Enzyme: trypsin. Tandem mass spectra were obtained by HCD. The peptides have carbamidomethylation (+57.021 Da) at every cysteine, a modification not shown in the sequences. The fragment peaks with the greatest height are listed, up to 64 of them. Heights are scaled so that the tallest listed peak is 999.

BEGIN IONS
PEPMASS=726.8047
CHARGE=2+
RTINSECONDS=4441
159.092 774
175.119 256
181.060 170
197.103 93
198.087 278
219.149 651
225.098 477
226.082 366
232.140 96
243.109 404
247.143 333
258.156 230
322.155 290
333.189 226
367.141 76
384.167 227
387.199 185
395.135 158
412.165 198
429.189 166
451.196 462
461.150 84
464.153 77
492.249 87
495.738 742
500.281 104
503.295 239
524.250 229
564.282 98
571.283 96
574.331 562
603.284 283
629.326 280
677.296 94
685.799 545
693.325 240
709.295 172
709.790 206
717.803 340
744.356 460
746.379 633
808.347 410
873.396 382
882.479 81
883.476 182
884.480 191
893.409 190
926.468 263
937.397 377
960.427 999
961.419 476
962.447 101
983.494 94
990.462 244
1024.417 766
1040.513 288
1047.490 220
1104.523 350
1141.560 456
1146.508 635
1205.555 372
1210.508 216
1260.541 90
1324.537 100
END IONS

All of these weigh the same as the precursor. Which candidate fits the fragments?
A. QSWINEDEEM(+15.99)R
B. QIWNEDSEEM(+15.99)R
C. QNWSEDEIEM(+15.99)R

Choose C, QNWSEDEIEM(+15.99)R. Matched b and y ions by option: 4 for A, 4 for B and 12 for C.

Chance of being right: 99%
What each peak is: 159.092 -> immonium W, 175.119 -> y1, 225.098 -> b2-H2O, 226.082 -> b2-NH3, 243.109 -> b2, 258.156 -> y2-CH4SO, 322.155 -> y2, 387.199 -> y3-CH4SO, 412.165 -> b3-NH3, 429.189 -> b3, 451.196 -> y3, 461.150 -> internal SEDE, 500.281 -> y4-CH4SO, 564.282 -> y4, 629.326 -> y5-CH4SO, 693.325 -> y5, 717.803 -> p-H2O 2+, 744.356 -> y6-CH4SO, 808.347 -> y6, 873.396 -> y7-CH4SO, 937.397 -> y7, 960.427 -> y8-CH4SO, 1024.417 -> y8, 1146.508 -> y9-CH4SO, 1210.508 -> y9, 1324.537 -> y10
Probably co-isolated: FVTGGPM(+15.99)GDAGLTGR, charge 2, m/z 726.35; its peaks: 232.140 -> y2, 247.143 -> b2, 333.189 -> y3, 503.295 -> y5, 574.331 -> y6, 746.379 -> y8, 893.409 -> y9, 990.462 -> y10, 1047.490 -> y11, 1205.555 -> y13